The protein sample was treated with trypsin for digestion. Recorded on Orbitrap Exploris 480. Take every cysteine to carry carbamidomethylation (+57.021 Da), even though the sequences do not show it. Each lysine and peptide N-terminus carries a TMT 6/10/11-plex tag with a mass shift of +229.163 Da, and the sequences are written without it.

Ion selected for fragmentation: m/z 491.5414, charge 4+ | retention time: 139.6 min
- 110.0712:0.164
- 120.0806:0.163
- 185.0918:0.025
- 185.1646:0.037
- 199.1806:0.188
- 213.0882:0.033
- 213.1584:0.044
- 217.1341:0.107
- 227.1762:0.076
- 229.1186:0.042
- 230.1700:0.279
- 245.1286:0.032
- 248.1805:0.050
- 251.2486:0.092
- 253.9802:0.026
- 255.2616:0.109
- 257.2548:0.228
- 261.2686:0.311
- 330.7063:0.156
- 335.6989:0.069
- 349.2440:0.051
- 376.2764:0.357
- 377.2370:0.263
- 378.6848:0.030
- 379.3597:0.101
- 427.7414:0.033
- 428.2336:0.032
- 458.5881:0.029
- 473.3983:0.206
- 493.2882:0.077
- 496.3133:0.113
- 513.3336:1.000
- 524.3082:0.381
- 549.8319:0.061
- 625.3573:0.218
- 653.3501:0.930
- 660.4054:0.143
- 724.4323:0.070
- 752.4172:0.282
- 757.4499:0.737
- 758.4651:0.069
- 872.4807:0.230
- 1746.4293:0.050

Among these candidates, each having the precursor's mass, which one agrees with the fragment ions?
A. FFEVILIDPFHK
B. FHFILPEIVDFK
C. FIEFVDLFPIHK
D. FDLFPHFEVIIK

A = FFEVILIDPFHK.

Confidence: confident
Peak labels:
m/z 110.0712: Imm-H
m/z 120.0806: Imm-F
m/z 185.0918: int. DP-28
m/z 185.1646: int. VI-28
m/z 199.1806: int. IL-28
m/z 213.0882: int. DP
m/z 213.1584: int. VI
m/z 217.1341: int. PF-28
m/z 227.1762: int. IL
m/z 229.1186: int. EV
m/z 230.1700: cleaved tag
m/z 245.1286: int. PF
m/z 330.7063: y3^2+
m/z 349.2440: a1
m/z 376.2764: y1
m/z 377.2370: b1
m/z 427.7414: y5-18^2+
m/z 428.2336: y5-17^2+
m/z 493.2882: y6^2+
m/z 496.3133: a2
m/z 513.3336: y2
m/z 524.3082: b2
m/z 549.8319: y7^2+
m/z 625.3573: a3
m/z 653.3501: b3
m/z 660.4054: y3
m/z 752.4172: b4
m/z 757.4499: y4
m/z 872.4807: y5